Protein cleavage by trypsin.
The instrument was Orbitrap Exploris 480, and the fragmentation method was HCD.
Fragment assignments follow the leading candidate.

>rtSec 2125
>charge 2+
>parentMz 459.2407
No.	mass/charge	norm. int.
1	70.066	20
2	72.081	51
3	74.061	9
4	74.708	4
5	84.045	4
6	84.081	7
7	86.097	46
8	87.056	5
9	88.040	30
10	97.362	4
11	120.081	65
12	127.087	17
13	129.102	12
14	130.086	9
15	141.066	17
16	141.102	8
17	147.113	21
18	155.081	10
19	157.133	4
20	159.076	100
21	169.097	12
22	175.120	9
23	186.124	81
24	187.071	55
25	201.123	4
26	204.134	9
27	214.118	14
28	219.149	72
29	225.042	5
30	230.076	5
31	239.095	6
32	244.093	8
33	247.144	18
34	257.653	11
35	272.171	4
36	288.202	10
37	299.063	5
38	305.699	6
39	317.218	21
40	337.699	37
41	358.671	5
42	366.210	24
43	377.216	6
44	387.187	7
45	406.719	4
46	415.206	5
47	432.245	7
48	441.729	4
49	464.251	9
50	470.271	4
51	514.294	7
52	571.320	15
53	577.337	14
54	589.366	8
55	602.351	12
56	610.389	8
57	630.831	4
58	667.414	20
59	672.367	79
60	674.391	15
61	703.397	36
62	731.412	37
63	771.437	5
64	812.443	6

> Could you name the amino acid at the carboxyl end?
Lysine, written K.

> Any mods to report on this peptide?
Reportable modification: yes; oxidation on M6.

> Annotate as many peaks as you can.
147.113 (y1); 317.218 (y3); 464.251 (y4); 577.337 (y5); 674.391 (y6); 337.699 (y6²⁺); 731.412 (y7); 366.210 (y7²⁺); 187.071 (b2); 244.093 (b3); 129.102 (y1-H2O); 130.086 (y1-NH3); 610.389 (y6-CH4SO); 305.699 (y6-CH4SO²⁺); 667.414 (y7-CH4SO); 88.040 (a1); 159.076 (a2); 70.066 (P immonium); 84.081 (K-NH3 immonium); 86.097 (L/I immonium)

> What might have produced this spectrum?
#1 DAGPLM(+15.99)GLK - 99%

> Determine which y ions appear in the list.
y1, y3, y4, y5, y6 and y7.

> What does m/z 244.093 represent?
At m/z 244.093: b3, corresponding to the first 3 residues (DAG), charge 1+.

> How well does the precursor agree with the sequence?
A theoretical m/z of 459.2417 puts the error at -2.1 ppm.

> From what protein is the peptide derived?
30S ribosomal protein S1 (Pden_3786, A1B8K8), residues 160 to 168.